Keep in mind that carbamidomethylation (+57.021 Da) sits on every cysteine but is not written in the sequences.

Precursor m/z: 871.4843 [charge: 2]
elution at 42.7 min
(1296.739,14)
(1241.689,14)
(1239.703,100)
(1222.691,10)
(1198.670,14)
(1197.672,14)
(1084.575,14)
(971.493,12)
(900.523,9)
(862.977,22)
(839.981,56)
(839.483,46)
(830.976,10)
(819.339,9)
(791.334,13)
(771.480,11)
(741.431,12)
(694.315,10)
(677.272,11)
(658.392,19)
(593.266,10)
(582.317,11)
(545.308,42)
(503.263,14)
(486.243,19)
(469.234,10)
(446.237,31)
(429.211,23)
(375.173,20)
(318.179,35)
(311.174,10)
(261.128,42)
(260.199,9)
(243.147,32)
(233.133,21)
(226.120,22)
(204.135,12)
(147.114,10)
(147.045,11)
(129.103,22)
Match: M[Oxidation]LNKPIEEIIVQNGK
ID confidence: 99%
Formula: C76H132N20O24S
Theoretical neutral mass: 1740.9444 Da
Error: +5.5 ppm
Measured neutral mass: 1740.954 Da
Order not fixed by the main ion series: M1-L2, P5-E7
Peak annotations:
129.103 y1-H2O
147.114 y1
204.135 y2
233.133 a2
243.147 internal NK
261.128 b2
311.174 b3-CH4SO
318.179 y3
375.173 b3
429.211 y4-NH3
446.237 y4
469.234 internal PIEE
486.243 b8++
503.263 b4
545.308 y5
582.317 b5-H2O
658.392 y6
741.431 y13++
771.480 y7
839.483 precursor-CH4SO++
839.981 precursor-CH4SO++ isotope
862.977 precursor-NH3++
900.523 y8
971.493 b8
1084.575 b9
1197.672 b10
1198.670 b10 isotope
1222.691 y11-NH3
1239.703 y11
1296.739 b11

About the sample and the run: Source species: Homo sapiens. Fragmentation was done with HCD.